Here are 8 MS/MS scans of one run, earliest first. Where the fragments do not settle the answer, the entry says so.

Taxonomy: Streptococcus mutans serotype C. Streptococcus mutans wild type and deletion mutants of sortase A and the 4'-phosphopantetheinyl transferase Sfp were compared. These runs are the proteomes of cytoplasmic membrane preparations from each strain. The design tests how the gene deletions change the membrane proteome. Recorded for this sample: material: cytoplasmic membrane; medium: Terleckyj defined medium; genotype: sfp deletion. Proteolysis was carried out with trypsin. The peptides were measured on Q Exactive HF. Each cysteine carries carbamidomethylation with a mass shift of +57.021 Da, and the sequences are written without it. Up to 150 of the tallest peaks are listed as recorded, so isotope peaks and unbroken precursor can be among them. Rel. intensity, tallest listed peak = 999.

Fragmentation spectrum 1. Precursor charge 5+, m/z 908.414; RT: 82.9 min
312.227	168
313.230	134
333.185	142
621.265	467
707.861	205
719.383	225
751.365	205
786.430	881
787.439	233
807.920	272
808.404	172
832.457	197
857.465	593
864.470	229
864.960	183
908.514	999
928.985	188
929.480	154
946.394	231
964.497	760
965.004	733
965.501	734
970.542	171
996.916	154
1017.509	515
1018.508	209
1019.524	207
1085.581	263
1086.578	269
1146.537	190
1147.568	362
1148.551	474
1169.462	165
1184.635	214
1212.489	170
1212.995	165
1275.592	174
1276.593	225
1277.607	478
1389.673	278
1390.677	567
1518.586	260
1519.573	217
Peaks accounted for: {"621.265": "y5", "1518.586": "y13", "946.394": "y16++ +PYL", "996.916": "y17++ +T", "1212.489": "y21++", "864.470": "b8", "707.861": "b13++", "751.365": "b14++ +S", "807.920": "b15++ +I", "928.985": "b17++ +LE", "964.497": "b18++ +A", "1148.551": "b31+++", "1147.568": "b11-NH3", "929.480": "b17++ isotope", "965.004": "b18++ isotope", "965.501": "b18++ 2nd isotope", "1212.995": "y21++ isotope"}
Suggested sequence: GIHKNDKAANDHLSILEAWSDNDTPYLHDDGDNMINMDNK picked at isotope +1
Confidence in the match: high
Next best: GIHKNDKAANDHLSILEAWSDN[+0.9840]DTPYLHDDGDNMINMDNK [very low]
Bond coverage: 12 of 39; From protein: Glucosyltransferase-I (gtfB, P08987); Residues whose order the peaks leave open: G1-A8, A9-L13, L16-E17, S20-D23, P25-L27, H28-G31, D32-I35, N36-K40

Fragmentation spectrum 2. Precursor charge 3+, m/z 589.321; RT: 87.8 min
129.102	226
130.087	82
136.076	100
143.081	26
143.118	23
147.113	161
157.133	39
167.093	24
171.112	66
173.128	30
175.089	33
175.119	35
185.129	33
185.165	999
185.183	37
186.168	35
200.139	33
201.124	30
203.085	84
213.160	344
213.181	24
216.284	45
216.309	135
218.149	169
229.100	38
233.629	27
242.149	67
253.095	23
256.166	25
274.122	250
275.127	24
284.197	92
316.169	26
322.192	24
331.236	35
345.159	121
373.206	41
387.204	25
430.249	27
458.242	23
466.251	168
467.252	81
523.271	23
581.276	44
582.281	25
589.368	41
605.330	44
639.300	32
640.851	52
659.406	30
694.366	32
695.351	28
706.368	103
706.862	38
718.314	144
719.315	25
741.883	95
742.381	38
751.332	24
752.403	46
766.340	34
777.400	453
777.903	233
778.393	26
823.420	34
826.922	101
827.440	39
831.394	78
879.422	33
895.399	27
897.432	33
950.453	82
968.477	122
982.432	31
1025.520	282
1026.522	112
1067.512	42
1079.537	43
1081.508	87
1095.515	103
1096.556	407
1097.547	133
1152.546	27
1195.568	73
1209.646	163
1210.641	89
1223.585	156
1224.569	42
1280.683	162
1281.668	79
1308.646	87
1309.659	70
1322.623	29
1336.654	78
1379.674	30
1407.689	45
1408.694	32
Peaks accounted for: {"147.113": "y1 +K", "218.149": "y2 +A", "331.236": "y3 +L", "659.406": "y6 +SLQ", "1025.520": "y10", "1096.556": "y11 +A", "1209.646": "y12 +L", "605.330": "y12++", "1280.683": "y13 +A", "640.851": "y13++", "706.368": "y14++ +M", "741.883": "y15++ +A", "777.400": "y16++ +A", "826.922": "y17++ +V", "213.160": "b2 +IV", "284.197": "b3 +A", "129.102": "y1-H2O", "130.087": "y1-NH3", "200.139": "y2-H2O", "201.124": "y2-NH3", "1079.537": "y11-NH3", "185.165": "a2", "143.081": "int(AA)", "143.118": "int(VA-CO)", "157.133": "int(AL-CO)", "171.112": "int(VA)", "175.089": "int(AM-CO)", "185.129": "int(AL)", "203.085": "int(AM)", "242.149": "int(LQ)", "256.166": "int(ALA)", "274.122": "int(AAM)", "316.169": "int(MAL)", "345.159": "int(AAMA)", "387.204": "int(AMAL)", "186.168": "a2 isotope", "275.127": "int(AAM) isotope", "742.381": "y15++ isotope", "777.903": "y16++ isotope", "1026.522": "y10 isotope", "1210.641": "y12 isotope"}
Suggested sequence: IVAAMALAGSEASLQLAK, carrying a sodium ion in place of a proton (+21.982 Da) at an undetermined site
Confidence in the match: high
From protein: Aldehyde-alcohol dehydrogenase (adhE, A0AAX1K2M4)

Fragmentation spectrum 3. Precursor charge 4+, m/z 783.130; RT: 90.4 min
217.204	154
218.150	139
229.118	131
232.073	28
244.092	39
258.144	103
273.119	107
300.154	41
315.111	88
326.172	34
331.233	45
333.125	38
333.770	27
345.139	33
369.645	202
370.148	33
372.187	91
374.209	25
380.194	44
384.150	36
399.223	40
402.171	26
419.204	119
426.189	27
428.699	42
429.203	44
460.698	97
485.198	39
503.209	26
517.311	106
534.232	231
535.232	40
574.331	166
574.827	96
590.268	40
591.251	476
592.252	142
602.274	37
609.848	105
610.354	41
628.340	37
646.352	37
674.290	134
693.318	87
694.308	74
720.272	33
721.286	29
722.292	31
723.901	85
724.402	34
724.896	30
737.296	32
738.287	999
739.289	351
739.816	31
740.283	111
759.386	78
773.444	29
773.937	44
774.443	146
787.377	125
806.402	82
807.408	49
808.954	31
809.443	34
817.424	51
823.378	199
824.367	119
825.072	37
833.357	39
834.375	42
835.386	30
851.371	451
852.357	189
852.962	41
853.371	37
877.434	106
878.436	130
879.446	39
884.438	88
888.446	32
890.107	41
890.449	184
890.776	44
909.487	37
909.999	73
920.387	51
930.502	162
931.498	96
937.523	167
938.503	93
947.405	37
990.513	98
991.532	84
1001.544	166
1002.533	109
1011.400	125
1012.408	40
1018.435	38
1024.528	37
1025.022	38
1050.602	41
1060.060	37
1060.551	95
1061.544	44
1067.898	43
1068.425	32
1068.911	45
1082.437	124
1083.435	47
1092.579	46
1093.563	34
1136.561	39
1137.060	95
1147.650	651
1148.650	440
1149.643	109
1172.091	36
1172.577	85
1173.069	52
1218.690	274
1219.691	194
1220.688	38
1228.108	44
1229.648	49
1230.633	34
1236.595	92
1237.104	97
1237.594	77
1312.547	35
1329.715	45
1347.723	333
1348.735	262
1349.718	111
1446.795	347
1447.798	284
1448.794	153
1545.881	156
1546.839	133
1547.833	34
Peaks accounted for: {"218.150": "y2 +AK", "331.233": "y3 +L", "517.311": "y4 +W", "646.352": "y5 +E", "774.443": "y6 +K", "937.523": "y7 +Y", "1050.602": "y8 +I", "1147.650": "y9 +P", "574.331": "y9++", "1218.690": "y10 +A", "609.848": "y10++", "1347.723": "y11 +E", "1446.795": "y12 +V", "723.901": "y12++", "1545.881": "y13 +V", "773.444": "y13++", "808.954": "y14++ +A", "909.487": "y16++ +NS", "1024.528": "y18++ +TE", "1060.060": "y19++ +A", "419.204": "b3 +RFD", "534.232": "b4 +N[+0.9840]", "591.251": "b5 +G", "738.287": "b6 +M[+15.9949]", "369.645": "b6++", "851.371": "b7 +I", "426.189": "b7++", "1011.400": "b8 +C", "1082.437": "b9 +A", "1312.547": "b11 +TE", "628.340": "y5-H2O", "1329.715": "y11-H2O", "402.171": "b3-NH3", "674.290": "b6-CH4SO", "720.272": "b6-H2O", "787.377": "b7-CH4SO", "833.357": "b7-H2O", "1018.435": "b9-CH4SO", "947.405": "b17-H2O++", "823.378": "a7", "229.118": "int(VE)", "232.073": "int(CA)", "244.092": "int(EN)", "258.144": "int(KE)", "273.119": "int(NSA)", "300.154": "int(VEA)", "315.111": "int(CAT-H2O)", "333.125": "int(CAT)", "345.139": "int(TEN)", "372.187": "int(NSAV)", "374.209": "int(PIY)", "399.223": "int(AVVE)", "817.424": "int(PIYKEW)", "370.148": "b6++ isotope", "535.232": "b4 isotope", "592.252": "b5 isotope", "610.354": "y10++ isotope", "724.402": "y12++ isotope", "739.289": "b6 isotope", "1012.408": "b8 isotope", "1025.022": "y18++ isotope", "1083.435": "b9 isotope", "1148.650": "y9 isotope", "1219.691": "y10 isotope", "1220.688": "y10 2nd isotope", "1348.735": "y11 isotope", "1447.798": "y12 isotope", "1448.794": "y12 2nd isotope"}
Suggested sequence: RFDN[+0.9840]GM[+15.9949]ICATENSAVVEAPIYKEWLAK
Confidence in the match: very high
Bond coverage: 21 of 26; From protein: Aldehyde-alcohol dehydrogenase (adhE, A0AAX1K2M4); Residues whose order the peaks leave open: R1-D3, T10-E11, N12-S13, A26-K27

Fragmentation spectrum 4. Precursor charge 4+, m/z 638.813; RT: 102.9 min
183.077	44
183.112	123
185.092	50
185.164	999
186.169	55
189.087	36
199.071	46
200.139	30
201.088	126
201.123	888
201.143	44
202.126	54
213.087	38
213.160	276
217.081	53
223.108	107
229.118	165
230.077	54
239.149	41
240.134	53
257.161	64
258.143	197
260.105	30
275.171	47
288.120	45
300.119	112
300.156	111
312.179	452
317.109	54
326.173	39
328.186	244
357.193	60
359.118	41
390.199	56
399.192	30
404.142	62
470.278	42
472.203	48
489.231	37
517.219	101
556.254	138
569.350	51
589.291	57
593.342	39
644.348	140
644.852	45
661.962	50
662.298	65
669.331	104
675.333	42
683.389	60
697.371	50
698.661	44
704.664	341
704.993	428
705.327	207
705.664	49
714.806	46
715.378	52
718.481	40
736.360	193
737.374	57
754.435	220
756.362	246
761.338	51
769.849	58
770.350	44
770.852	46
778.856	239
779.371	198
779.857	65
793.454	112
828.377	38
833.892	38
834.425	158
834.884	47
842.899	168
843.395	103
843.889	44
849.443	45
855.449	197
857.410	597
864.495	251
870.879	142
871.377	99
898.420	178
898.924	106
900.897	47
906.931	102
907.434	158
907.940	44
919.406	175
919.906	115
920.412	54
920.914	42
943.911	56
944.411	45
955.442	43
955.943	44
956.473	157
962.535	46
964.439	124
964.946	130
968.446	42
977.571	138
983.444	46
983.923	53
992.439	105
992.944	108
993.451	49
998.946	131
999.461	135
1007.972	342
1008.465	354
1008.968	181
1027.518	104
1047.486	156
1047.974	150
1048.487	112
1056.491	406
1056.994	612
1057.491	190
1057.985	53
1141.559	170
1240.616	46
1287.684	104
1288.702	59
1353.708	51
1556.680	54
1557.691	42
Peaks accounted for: no assignments
Suggested sequence: unknown

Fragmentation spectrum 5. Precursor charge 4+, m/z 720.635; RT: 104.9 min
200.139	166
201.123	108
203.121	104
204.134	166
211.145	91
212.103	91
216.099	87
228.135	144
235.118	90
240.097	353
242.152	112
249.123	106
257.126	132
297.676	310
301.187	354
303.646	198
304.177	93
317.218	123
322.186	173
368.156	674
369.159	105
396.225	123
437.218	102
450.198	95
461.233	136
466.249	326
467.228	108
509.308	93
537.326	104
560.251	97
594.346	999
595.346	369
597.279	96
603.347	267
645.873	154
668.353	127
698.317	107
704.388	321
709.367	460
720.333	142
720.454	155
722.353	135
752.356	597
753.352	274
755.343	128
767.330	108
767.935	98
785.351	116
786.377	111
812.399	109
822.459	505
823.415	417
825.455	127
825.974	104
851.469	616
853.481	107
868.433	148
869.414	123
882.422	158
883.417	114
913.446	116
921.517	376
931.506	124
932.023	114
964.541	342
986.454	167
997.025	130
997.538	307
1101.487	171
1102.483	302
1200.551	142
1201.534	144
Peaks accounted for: {"204.134": "y2 +GK", "317.218": "y3 +L", "603.347": "y7", "704.388": "y8 +T", "851.469": "y9 +F", "964.541": "y10 +L", "645.873": "y13++ +PTK", "931.506": "y18++", "997.025": "y19++ +M", "257.126": "b2 +QQ", "240.097": "b2-NH3", "368.156": "b3-NH3", "466.249": "b4-H2O", "467.228": "b4-NH3", "597.279": "b5-H2O", "755.343": "b7-H2O", "868.433": "b8-H2O", "869.414": "b8-NH3", "786.377": "b14-NH3++", "216.099": "int(GSA)", "242.152": "int(ALG)", "369.159": "b3-NH3 isotope"}
Suggested sequence: QQQVMSAIMSQIKDPTKLFTGSAALGK picked at isotope +1
Confidence in the match: high
Bond coverage: 10 of 26; From protein: Regulatory protein MsrR (IGS65_004160, A0AAX1K4H7); Residues whose order the peaks leave open: Q3-I8, S10-D14, P15-K17, G21-A24, G26-K27

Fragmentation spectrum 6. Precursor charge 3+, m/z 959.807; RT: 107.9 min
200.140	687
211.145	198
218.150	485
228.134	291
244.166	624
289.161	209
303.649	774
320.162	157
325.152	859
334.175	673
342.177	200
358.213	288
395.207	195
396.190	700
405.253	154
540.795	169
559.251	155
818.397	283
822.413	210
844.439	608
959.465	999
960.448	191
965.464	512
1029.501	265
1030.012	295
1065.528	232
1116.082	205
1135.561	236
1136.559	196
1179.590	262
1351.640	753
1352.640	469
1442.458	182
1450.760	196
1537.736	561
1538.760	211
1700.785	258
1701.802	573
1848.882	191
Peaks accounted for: {"218.150": "y2 +AK", "818.397": "y8", "965.464": "y9 +F", "1179.590": "y11 +TL", "1351.640": "y13 +GD", "1537.736": "y15 +SV", "1700.785": "y16 +Y", "1029.501": "y19++ +PLF", "228.134": "b2 +QV", "342.177": "b3 +N", "325.152": "b3-NH3", "395.207": "b4-H2O", "396.190": "b4-NH3", "559.251": "b5-NH3", "200.140": "a2", "959.465": "prec+++", "211.145": "int(PL)", "358.213": "int(PLF)", "1352.640": "y13 isotope", "1701.802": "y16 isotope"}
Suggested sequence: QVNAYATAPLFYSVGDTLFGKNGEDAK picked at isotope +1
Confidence in the match: high
Bond coverage: 10 of 26; From protein: Maltose/maltodextrin ABC transporter, sugar-binding protein MalX (malX, Q8DT28); Residues whose order the peaks leave open: Q1-V2, A4-A8, P9-F11, S13-V14, G15-D16, T17-L18, G20-D25, A26-K27

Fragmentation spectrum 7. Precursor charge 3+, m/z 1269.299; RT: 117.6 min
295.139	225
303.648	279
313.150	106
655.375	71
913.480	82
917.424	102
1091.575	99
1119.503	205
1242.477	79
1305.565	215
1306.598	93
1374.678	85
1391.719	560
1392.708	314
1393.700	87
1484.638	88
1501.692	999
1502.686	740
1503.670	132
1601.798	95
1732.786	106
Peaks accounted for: {"917.424": "y8", "1119.503": "y10 +SD", "1305.565": "y11 +W", "1501.692": "y13 +PV", "1091.575": "b10", "1391.719": "b13 +SNV", "1374.678": "b13-NH3", "295.139": "int(PNT-H2O)", "313.150": "int(PNT)", "1502.686": "y13 isotope"}
Suggested sequence: KSATNFEITVSNVPNTISGIMVPVWSDQNGQDDIK picked at isotope +1
Confidence in the match: very low
Next best: KSATNFELTVSNVPNTISGIMVPVWSDQNGQDDIK picked at isotope +1 [very low]

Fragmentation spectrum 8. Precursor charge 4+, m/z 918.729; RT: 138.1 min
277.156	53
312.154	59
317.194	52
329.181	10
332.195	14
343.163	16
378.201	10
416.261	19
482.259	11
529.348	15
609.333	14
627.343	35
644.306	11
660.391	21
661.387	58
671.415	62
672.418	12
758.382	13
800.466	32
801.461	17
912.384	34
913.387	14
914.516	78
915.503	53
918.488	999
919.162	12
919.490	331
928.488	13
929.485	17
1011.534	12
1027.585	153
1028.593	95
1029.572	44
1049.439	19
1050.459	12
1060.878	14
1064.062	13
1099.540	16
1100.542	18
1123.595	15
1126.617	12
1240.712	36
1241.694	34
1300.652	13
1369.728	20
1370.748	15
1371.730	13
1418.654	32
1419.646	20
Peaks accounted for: {"332.195": "y3 +NAK", "912.384": "y9", "1049.439": "y10 +H", "1418.654": "y15", "277.156": "b2 +LY", "378.201": "b3 +T", "1369.728": "y29-NH3++", "1371.730": "b28-NH3++", "913.387": "y9 isotope", "1419.646": "y15 isotope"}
Suggested sequence: LYTNPDVIGVETAGALKNIIAVGAGALHGMGYGDNAK picked at isotope +1
Confidence in the match: low
Next best: LYTNPDVIGVETAGALKN[+0.9840]IIAVGAGALHGMGYGDNAK [very low]; LYTN[+0.9840]PDVIGVETAGALKNIIAVGAGALHGMGYGDNAK [very low]